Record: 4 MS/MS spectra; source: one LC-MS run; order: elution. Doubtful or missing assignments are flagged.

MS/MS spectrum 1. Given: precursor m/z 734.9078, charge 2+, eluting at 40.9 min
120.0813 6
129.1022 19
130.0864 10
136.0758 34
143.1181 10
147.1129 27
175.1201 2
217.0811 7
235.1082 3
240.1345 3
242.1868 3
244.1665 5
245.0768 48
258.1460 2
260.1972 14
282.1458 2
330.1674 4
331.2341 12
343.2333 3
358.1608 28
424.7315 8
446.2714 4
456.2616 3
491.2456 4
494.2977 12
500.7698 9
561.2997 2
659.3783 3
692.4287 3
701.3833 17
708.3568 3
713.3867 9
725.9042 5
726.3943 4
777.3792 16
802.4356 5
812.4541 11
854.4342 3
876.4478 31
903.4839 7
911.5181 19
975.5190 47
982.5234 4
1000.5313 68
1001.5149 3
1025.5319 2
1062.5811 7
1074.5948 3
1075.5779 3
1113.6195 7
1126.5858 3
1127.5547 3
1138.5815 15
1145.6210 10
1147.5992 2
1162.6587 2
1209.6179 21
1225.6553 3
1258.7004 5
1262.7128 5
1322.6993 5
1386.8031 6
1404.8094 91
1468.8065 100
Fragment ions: 147.1129 -> y1, 260.1972 -> y2, 331.2341 -> y3, 494.2977 -> y4, 692.4287 -> y6, 1025.5319 -> y9, 1126.5858 -> y10, 1225.6553 -> y11, 244.1665 -> b2, 343.2333 -> b3, 777.3792 -> b7, 876.4478 -> b8, 975.5190 -> b9, 1138.5815 -> b10, 1209.6179 -> b11, 1322.6993 -> b12, 129.1022 -> y1-H2O, 130.0864 -> y1-NH3, 242.1868 -> y2-H2O, 1062.5811 -> y10-CH4SO, 713.3867 -> b7-CH4SO, 812.4541 -> b8-CH4SO, 911.5181 -> b9-CH4SO, 1145.6210 -> b11-CH4SO, 1258.7004 -> b12-CH4SO, 725.9042 -> p-H2O^2+, 726.3943 -> p-NH3^2+, 1468.8065 -> p, 136.0758 -> imm(Y)
First choice: K(me)TVTAM(ox)DVVYALK
Conf.: 90%
Theoretical neutral mass: 1467.8007 Da
Precursor mass error: +0.2 ppm

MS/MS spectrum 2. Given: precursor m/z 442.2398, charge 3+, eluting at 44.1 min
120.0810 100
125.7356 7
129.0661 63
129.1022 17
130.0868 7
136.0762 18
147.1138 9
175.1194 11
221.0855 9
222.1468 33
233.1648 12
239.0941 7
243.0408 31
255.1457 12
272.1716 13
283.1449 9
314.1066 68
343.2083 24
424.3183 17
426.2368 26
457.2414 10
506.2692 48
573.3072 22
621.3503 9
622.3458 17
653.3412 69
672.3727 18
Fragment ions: none made
First choice: none found

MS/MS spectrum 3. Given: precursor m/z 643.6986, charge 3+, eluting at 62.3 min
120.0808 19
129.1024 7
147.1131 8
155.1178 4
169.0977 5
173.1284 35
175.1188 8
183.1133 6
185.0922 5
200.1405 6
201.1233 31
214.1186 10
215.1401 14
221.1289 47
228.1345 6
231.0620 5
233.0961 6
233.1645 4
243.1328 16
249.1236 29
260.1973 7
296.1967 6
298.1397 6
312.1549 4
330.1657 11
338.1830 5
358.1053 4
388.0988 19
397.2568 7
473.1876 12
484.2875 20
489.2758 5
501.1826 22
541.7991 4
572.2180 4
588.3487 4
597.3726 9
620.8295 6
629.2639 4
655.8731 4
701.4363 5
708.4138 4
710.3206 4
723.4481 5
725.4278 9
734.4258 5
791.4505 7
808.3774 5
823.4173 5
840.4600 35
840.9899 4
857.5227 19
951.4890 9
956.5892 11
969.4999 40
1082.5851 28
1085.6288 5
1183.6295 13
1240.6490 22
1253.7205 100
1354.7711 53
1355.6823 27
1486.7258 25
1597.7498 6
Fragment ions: 175.1188 -> y1, 489.2758 -> y4, 588.3487 -> y5, 701.4363 -> y6, 857.5227 -> y8, 956.5892 -> y9, 1085.6288 -> y10, 1253.7205 -> y12, 1354.7711 -> y13, 734.4258 -> y14^2+, 791.4505 -> y15^2+, 840.9899 -> y16^2+, 249.1236 -> b2, 725.4278 -> y14-H2O^2+, 221.1289 -> a2, 298.1397 -> int. PAE, 120.0808 -> imm(F)
First choice: TFVNITPAEVGVLVGK(me)DR
Conf.: 70%
Not ruled out: TFVNITPAEVGVLVGKD(me)R [15%]
Positional isomers that this scan does not fully resolve.

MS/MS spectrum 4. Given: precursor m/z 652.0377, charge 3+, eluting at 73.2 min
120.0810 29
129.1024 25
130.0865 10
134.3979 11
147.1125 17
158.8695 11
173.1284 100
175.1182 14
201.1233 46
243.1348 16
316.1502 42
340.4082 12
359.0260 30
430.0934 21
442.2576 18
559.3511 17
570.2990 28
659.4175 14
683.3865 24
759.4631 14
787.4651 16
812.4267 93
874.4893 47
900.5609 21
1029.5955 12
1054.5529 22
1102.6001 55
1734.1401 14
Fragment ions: 147.1125 -> y1, 659.4175 -> y6, 787.4651 -> y7, 900.5609 -> y8, 1029.5955 -> y9, 570.2990 -> b5, 683.3865 -> b6, 812.4267 -> b7, 1054.5529 -> b9, 129.1024 -> y1-H2O, 130.0865 -> y1-NH3, 442.2576 -> y8-NH3^2+
First choice: RN(deam)VQALEIELQSQLALK
Conf.: 60%
Not ruled out: RNVQ(deam)ALEIELQSQLALK [35%]
Positional isomers that this scan does not fully resolve.

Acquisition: Source species: Homo sapiens. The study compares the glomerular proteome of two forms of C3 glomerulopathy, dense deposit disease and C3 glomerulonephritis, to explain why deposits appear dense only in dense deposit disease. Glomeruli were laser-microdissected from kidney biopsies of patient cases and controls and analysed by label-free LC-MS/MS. The sample: material: laser-microdissected glomeruli (FFPE kidney biopsy). Proteolysis was carried out with trypsin.